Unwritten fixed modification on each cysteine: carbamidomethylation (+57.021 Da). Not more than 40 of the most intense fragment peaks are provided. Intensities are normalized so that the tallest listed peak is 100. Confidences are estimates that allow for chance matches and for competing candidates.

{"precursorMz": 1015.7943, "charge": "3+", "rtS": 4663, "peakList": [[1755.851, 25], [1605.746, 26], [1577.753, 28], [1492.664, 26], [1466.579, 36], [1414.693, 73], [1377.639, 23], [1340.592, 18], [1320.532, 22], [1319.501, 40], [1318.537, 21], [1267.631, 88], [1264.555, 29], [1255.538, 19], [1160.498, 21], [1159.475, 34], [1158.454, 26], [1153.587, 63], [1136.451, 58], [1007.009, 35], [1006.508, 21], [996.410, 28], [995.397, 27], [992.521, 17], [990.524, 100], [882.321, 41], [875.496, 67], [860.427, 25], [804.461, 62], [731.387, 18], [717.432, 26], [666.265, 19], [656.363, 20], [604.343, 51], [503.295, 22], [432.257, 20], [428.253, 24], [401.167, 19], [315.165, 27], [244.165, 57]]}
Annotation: 432.257 is y4; 503.295 is y5; 604.343 is y6; 717.432 is y7; 804.461 is y8; 875.496 is y9; 990.524 is y10; 1153.587 is y11; 1267.631 is y12; 1414.693 is y13; 1577.753 is y14; 731.387 is b7; 860.427 is b8
Match: VGGNKQFEM(+15.99)M(+15.99)ADQYFNYDASITASLGR
Confidence: secure
Formula: C131H197N35O45S2
Calculated monoisotopic mass: 3044.3644 Da
Matched intensity: 46%
Cleavages seen: 13 of 26
Protein: Chitin-binding type-2 domain-containing protein (100122740, A0A7M7HDI1)
Position in protein: 310-336
Measured neutral mass: 3044.361 Da
Order not shown by the fragments: V1-F7, M9-Q13, S24-R27

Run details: The sample was prepared from Nasonia vitripennis. Digested with trypsin. These spectra were measured on Q Exactive HF.